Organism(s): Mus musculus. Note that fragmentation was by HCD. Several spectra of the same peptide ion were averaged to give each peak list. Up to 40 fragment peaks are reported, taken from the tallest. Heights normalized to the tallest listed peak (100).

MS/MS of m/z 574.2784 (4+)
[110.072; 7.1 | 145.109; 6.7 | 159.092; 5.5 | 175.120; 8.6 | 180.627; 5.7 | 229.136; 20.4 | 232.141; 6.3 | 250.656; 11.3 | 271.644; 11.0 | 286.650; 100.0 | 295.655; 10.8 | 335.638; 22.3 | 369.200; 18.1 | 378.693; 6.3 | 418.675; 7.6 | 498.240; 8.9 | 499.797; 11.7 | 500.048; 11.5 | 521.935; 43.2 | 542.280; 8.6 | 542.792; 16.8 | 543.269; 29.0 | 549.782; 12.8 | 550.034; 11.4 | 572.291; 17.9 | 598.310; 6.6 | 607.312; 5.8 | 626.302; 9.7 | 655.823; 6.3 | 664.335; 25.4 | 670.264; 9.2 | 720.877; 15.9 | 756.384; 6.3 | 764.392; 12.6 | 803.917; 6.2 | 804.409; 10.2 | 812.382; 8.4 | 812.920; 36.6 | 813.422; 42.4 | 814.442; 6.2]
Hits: {"[iTRAQ4plex]-RS[Phospho]SDPSLNEK[iTRAQ4plex]WQEHGR": "60%", "[iTRAQ4plex]-RSS[Phospho]DPSLNEK[iTRAQ4plex]WQEHGR": "40%"}
Same sequence; the site is what is uncertain.
Taxon: Mus musculus
Fragment ions under the best match:
286.650  b(4)-H3PO4^2
813.422  y(12)^2 13C
812.920  y(12)^2
664.335  y(9)^2
335.638  b(4)^2
229.136  b(3)-H3PO4^2
369.200  y(3)
572.291  b(4)-H3PO4
542.792  y(7)^2
720.877  y(10)^2
549.782  parent-H3PO4^4
764.392  y(11)^2
550.034  parent-H3PO4^4 13C
804.409  y(12)-NH3^2
626.302  y(5)
670.264  b(4)
498.240  y(4)
175.120  y(1)
542.280  y(12)^3
812.382  y(6)
418.675  b(6)-H2O^2
110.072  imm H
145.109  whole tag
598.310  y(8)-H2O^2
378.693  b(6)-H3PO4^2
232.141  y(2)
655.823  y(9)-NH3^2
803.917  y(12)-H2O^2
607.312  y(8)^2
159.092  imm W